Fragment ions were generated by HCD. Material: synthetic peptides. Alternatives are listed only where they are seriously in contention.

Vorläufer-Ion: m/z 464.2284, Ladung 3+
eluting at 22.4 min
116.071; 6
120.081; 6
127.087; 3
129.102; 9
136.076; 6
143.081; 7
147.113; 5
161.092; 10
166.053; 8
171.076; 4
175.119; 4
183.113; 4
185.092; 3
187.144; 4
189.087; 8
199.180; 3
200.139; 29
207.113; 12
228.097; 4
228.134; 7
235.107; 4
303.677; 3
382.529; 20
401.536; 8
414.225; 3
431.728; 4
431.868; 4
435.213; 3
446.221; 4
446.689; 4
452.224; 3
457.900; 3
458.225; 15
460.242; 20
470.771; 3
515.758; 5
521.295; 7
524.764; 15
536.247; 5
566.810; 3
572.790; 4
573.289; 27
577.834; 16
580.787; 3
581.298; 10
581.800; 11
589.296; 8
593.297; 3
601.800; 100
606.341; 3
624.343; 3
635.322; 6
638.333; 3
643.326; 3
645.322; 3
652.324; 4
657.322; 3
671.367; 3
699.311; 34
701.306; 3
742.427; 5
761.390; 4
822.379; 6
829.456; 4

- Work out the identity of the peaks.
  175.12 is y1 +R | 431.73 is y7++ | 460.24 is y8++ +G | 524.76 is y9++ +E | 573.29 is y10++ +P | 382.53 is y10+++ | 601.80 is y11++ +G | 401.54 is y11+++ | 652.32 is y12++ +T | 189.09 is b2 +ST | 515.76 is y9-H2O++ | 171.08 is b2-H2O | 228.10 is b3-H2O | 161.09 is a2 | 458.23 is precursor-H2O+++ | 228.13 is int(GGL)

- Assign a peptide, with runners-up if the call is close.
  STGPEGGLTRMER (99%)